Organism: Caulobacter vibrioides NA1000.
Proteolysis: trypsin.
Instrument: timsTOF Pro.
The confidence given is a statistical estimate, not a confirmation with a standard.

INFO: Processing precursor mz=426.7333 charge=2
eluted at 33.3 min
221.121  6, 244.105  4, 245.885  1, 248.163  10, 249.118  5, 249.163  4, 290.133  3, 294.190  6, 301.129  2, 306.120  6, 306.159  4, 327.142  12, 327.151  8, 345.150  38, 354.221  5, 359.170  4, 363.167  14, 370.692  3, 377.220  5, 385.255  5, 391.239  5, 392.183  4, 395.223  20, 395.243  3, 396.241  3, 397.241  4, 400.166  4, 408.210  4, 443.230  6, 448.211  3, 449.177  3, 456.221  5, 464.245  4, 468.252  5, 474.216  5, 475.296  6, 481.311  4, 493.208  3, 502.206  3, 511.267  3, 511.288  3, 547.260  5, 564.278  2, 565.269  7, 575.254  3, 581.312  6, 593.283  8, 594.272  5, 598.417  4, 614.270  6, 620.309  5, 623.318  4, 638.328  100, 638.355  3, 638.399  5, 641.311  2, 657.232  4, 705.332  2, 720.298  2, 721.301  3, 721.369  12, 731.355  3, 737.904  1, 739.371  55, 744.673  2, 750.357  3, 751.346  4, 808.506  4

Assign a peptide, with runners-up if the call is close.
* LTGWFTK | 0.99

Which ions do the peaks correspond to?
244.105	int. GW
248.163	y2
377.220	y3-H2O
395.223	y3
564.278	y4-NH3
581.312	y4
620.309	y5-H2O
638.328	y5
721.369	y6-H2O
739.371	y6

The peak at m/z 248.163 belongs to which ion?
m/z 248.163 is y2: the last 2 residues (TK), charge 1+.

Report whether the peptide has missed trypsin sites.
No, none.

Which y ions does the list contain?
y2, y3, y4, y5 and y6.

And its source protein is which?
Uncharacterized protein (CCNA_02030, A0A0H3C9N2), residues 31 to 37.